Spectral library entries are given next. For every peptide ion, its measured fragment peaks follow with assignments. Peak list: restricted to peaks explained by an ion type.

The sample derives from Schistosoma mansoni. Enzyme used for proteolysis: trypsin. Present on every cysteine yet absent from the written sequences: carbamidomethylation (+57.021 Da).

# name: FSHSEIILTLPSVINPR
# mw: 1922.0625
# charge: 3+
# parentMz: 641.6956
m/z | Relative | Annotation
157.097 | 3 | internal-PS-CO
167.082 | 3 | internal-PS-H2O
175.119 | 3 | y1+
183.149 | 5 | internal-LP-CO
185.092 | 4 | internal-PS
211.144 | 4 | internal-LP
255.145 | 4 | y2-NH3+
266.150 | 2 | internal-PSV-H2O
272.172 | 4 | y2+
284.161 | 3 | internal-PSV
369.189 | 2 | y3-NH3+
372.168 | 2 | b3+
386.215 | 3 | y3+
499.299 | 11 | y4+
570.231 | 3 | b5-H2O+
588.241 | 8 | b5+
598.369 | 8 | y5+
673.329 | 2 | a6+
683.314 | 4 | b6-H2O+
685.399 | 21 | y6+
701.325 | 21 | b6+
764.441 | 3 | y7-H2O+
782.452 | 100 | y7+
786.413 | 2 | a7+
814.408 | 18 | b7+
895.536 | 3 | y8+
927.495 | 4 | b8+
996.580 | 2 | y9+
1010.528 | 16 | b9-H2O+
1028.543 | 2 | b9+
Reliability: 99%